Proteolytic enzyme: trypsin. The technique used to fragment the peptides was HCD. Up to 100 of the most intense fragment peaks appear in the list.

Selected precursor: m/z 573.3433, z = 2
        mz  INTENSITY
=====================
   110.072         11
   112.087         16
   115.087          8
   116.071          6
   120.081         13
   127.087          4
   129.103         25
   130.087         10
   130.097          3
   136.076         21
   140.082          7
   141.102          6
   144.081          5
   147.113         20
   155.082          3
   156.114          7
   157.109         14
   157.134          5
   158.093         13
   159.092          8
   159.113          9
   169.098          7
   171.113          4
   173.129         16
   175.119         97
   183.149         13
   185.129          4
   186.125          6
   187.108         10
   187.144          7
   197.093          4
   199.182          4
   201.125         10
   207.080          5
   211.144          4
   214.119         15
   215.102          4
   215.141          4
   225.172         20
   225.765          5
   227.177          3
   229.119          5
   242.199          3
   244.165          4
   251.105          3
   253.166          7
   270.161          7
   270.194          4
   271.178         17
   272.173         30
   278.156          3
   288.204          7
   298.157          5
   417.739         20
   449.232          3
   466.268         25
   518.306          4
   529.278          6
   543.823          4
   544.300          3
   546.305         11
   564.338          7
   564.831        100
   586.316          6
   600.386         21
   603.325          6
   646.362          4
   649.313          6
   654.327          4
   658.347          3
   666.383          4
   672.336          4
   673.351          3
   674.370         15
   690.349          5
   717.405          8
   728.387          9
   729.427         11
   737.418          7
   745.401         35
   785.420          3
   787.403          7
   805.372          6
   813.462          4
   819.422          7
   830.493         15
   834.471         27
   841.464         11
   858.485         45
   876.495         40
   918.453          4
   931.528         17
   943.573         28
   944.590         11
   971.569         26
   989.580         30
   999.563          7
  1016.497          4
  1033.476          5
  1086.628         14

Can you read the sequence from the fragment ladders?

With m/z 573.3433 and charge 2+, the precursor has a neutral mass of 1144.672 Da.

y series, read from the C-terminus, beginning at water plus a proton (19.018):
y1 175.119: +156.101 = R
y2 288.204: +113.085 = L/I
y 600.386: +312.182 = residues left unassigned
y 729.427: +129.041 = E
y 876.495: +147.068 = F
y 989.580: +113.085 = L/I
Gap from the last y ion to MH+: 156.10 = R

The b series goes from the N-terminus, and its starting value is a proton (1.007):
b2 270.194: +269.187 = tentatively L/I + R, order unknown
b4 546.305: +276.111 = tentatively E + F, order unknown
b5 603.325: +57.020 = G
b6 674.370: +71.045 = A
b7 745.401: +71.031 = A
b8 858.485: +113.084 = L/I
b9 971.569: +113.084 = L/I
From the last b ion to the whole peptide (MH+ - H2O): 156.10 = R

The sequence assigned to this spectrum is RIFEGAALLR, and its computed mass is 1144.672 Da. Note that the steps do not separate L from I.

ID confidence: 99%
Marked peaks: 564.83 (prec-NH3²⁺), 175.12 (y1), 858.49 (b8), 876.50 (y8), 745.40 (b7), 989.58 (y9), 943.57 (a9), 971.57 (b9), 600.39 (y6), 271.18 (y2-NH3), 112.09 (immonium R-NH3), 674.37 (b6), 830.49 (a8), 157.11 (y1-H2O), 120.08 (immonium F), 158.09 (y1-NH3), 841.46 (b8-NH3), 729.43 (y7), 546.31 (b4), 717.41 (a7), 253.17 (b2-NH3), 288.20 (y2), 564.34 (prec-H2O²⁺), 529.28 (b4-NH3), 603.33 (b5), 157.13 (internal AL-CO), 270.19 (b2), 199.18 (internal LL-CO), 185.13 (internal AL), 518.31 (a4), 227.18 (internal LL), 242.20 (a2)